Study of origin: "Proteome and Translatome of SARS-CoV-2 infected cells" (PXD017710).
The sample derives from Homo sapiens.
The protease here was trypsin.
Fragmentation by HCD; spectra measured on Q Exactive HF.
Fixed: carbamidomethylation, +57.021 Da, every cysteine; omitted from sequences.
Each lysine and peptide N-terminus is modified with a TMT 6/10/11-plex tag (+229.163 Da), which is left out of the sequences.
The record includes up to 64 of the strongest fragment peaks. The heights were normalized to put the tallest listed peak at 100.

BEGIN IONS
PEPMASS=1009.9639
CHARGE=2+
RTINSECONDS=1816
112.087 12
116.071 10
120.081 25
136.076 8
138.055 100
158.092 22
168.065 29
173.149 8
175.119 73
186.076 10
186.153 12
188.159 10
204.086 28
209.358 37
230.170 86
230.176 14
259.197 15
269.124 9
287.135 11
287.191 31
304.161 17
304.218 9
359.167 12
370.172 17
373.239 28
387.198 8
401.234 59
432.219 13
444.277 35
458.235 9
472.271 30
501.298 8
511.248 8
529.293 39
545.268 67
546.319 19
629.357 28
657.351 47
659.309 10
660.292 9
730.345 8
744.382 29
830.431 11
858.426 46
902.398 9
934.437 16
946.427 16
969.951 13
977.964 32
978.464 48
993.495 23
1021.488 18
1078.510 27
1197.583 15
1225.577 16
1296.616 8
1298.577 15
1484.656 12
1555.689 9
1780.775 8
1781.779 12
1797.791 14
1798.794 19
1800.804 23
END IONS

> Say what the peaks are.
175.119 y1+ +R; 304.161 y2+ +E; 287.191 b1+ +G; 401.234 b2+ +N; 472.271 b3+ +A; 529.293 b4+ +G; 657.351 b5+ +Q; 744.382 b6+ +S; 858.426 b7+ +N; 1021.488 b8+ +Y; 1078.510 b9+ +G; 1225.577 b10+ +F; 1296.616 b11+ +A; 158.092 y1-NH3+; 287.135 y2-NH3+; 387.198 y3-CH4SO+; 458.235 y4-CH4SO+; 545.268 y5-CH4SO+; 659.309 y6-CH4SO+; 730.345 y7-CH4SO+; 934.437 y9-CH4SO+; 1298.577 y12-CH4SO+; 259.197 a1+; 373.239 a2+; 444.277 a3+; 501.298 a4+; 629.357 a5+; 830.431 a7+; 993.495 a8+; 1197.583 a10+; 977.964 precursor-CH4SO++; 112.087 R-NH3 immonium; 120.081 F immonium; 136.076 Y immonium; 230.170 whole tag; 978.464 precursor-CH4SO++ 13C

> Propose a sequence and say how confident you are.
GNAGQSNYGFANSAM(ox)ER [high]

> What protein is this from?
Fatty acid synthase (FASN, P49327), residues 2027 to 2043.

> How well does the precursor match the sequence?
From the calculated m/z, 1009.9630, an error of +0.9 ppm follows.

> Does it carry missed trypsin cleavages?
No site was missed.